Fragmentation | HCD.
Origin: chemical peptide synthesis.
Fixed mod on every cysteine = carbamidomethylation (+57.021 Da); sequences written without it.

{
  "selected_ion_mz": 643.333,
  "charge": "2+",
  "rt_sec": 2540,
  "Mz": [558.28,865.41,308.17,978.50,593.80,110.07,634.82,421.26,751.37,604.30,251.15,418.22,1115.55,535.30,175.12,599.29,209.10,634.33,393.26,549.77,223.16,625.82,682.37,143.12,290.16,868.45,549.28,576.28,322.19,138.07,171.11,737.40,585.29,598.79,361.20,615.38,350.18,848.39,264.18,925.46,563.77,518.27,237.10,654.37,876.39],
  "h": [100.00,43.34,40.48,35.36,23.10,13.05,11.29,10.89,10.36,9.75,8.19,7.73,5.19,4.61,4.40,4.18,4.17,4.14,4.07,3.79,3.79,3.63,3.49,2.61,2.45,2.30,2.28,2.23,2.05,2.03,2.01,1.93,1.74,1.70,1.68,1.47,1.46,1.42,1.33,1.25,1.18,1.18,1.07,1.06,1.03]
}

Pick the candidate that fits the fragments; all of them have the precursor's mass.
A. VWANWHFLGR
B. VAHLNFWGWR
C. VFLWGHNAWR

It's B: VAHLNFWGWR. Matches (b and y ions) = 2 for A, 17 for B and 4 for C.

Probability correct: 99%
Fragment ions: [(558.28, "y8++"), (865.41, "y6"), (308.17, "b3"), (978.50, "y7"), (593.80, "y9++"), (110.07, "imm. H"), (634.82, "prec-NH3++"), (421.26, "b4"), (751.37, "y5"), (604.30, "y4"), (251.15, "internal-HL"), (418.22, "y3"), (1115.55, "y8"), (535.30, "b5"), (175.12, "y1"), (209.10, "internal-AH"), (634.33, "prec-H2O++"), (393.26, "a4"), (549.77, "y8-NH3++"), (223.16, "internal-HL-CO"), (682.37, "b6"), (143.12, "a2"), (290.16, "b3-H2O"), (868.45, "b7"), (322.19, "internal-AHL"), (171.11, "b2"), (585.29, "y9-NH3++"), (361.20, "y2"), (848.39, "y6-NH3"), (925.46, "b8"), (518.27, "b5-NH3"), (654.37, "a6")]